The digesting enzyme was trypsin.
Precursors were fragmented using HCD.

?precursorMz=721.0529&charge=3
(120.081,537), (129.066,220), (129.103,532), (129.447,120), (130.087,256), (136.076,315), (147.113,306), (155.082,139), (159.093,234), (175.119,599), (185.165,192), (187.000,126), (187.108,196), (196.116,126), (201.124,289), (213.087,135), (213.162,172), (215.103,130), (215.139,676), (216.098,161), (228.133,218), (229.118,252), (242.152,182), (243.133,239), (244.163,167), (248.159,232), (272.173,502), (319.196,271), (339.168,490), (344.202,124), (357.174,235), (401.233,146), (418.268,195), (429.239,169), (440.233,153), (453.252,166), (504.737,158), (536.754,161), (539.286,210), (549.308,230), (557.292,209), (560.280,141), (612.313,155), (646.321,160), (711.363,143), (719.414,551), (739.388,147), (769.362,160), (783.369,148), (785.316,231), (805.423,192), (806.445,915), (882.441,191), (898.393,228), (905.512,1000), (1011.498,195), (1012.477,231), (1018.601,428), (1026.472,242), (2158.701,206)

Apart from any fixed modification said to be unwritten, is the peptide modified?
No reportable modification.

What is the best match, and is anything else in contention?
EINLSPDSTSVIVSGLMVATK
Match probability: 0.99
Alternatives: nothing close

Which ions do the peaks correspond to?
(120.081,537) [?], (129.066,220) [?], (129.103,532) [y1-H2O], (129.447,120) [?], (130.087,256) [y1-NH3], (136.076,315) [?], (147.113,306) [y1], (155.082,139) [?], (159.093,234) [?], (175.119,599) [?], (185.165,192) [int VI-CO], (187.000,126) [?], (187.108,196) [int SV], (196.116,126) [?], (201.124,289) [y4-NH3 2+], (213.087,135) [int PD], (213.162,172) [int VI], (215.103,130) [?], (215.139,676) [a2], (216.098,161) [?], (228.133,218) [int IN], (229.118,252) [?], (242.152,182) [?], (243.133,239) [b2], (244.163,167) [?], (248.159,232) [y2], (272.173,502) [?], (319.196,271) [y3], (339.168,490) [b3-H2O], (344.202,124) [int LMV], (357.174,235) [b3], (401.233,146) [y4-NH3], (418.268,195) [y4], (429.239,169) [?], (440.233,153) [?], (453.252,166) [y9 2+], (504.737,158) [?], (536.754,161) [?], (539.286,210) [b5-H2O], (549.308,230) [y5], (557.292,209) [b5], (560.280,141) [?], (612.313,155) [?], (646.321,160) [?], (711.363,143) [?], (719.414,551) [y7], (739.388,147) [?], (769.362,160) [b7], (783.369,148) [?], (785.316,231) [?], (805.423,192) [?], (806.445,915) [y8], (882.441,191) [?], (898.393,228) [?], (905.512,1000) [y9], (1011.498,195) [?], (1012.477,231) [?], (1018.601,428) [y10], (1026.472,242) [b10-H2O], (2158.701,206) [?]

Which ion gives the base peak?
For m/z 905.512, the assignment is y9: the last 9 residues (VSGLMVATK), charge 1+.

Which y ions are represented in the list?
y1, y2, y3, y4, y5, y7, y8, y9 and y10.

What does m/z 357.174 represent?
That peak, m/z 357.174, is b3: the first 3 residues (EIN), charge 1+.

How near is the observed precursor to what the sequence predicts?
Taking 721.0522 as the calculated m/z, the error equals +1.0 ppm.